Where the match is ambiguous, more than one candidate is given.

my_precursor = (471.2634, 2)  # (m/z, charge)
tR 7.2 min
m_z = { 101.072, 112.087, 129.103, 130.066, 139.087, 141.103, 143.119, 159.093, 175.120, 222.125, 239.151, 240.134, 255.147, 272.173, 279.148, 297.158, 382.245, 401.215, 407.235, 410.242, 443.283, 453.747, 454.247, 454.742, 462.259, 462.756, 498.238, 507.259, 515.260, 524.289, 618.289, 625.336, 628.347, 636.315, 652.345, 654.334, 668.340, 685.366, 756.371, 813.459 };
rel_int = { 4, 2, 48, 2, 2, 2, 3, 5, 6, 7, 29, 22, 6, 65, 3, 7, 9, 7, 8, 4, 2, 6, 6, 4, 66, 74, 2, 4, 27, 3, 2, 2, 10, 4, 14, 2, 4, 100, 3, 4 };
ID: QKGLNEPR [very strong, 99%]
Mods: none
Elemental formula: C39H68N14O13
Calculated monoisotopic mass: 940.5090 Da
Error: +3.4 ppm
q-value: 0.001
Precursor neutral mass: 940.512 Da
Fragment assignments: 175.120 [y(1)], 272.173 [y(2)], 401.215 [y(3)], 515.260 [y(4)], 628.347 [y(5)], 685.366 [y(6)], 813.459 [y(7)], 407.235 [y(7)^2], 255.147 [y(2)-NH3], 498.238 [y(4)-NH3], 668.340 [y(6)-NH3], 239.151 [b(2)-H2O], 240.134 [b(2)-NH3], 297.158 [b(3)-NH3], 410.242 [b(4)-NH3], 524.289 [b(5)-NH3], 652.345 [b(6)-H2O], 101.072 [a(1)], 462.259 [precursor-H2O^2], 462.756 [precursor-NH3^2], 112.087 [immonium R-NH3]

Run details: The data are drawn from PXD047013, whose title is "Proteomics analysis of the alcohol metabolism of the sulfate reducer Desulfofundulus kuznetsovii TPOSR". Biological source: Desulfofundulus sp. TPOSR. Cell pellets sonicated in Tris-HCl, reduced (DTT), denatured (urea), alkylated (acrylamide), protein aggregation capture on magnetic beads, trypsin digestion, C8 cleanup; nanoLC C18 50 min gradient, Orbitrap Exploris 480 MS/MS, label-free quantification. Sample conditions: strain: TPOSR (DSM 110707); genome: GCF_011393055.1; material: cells; treatment: methanol (20 mM) as electron donor; time: mid-exponential phase. Proteolysis was carried out with trypsin. Spectra from Orbitrap Exploris 480, fragmentation method HCD.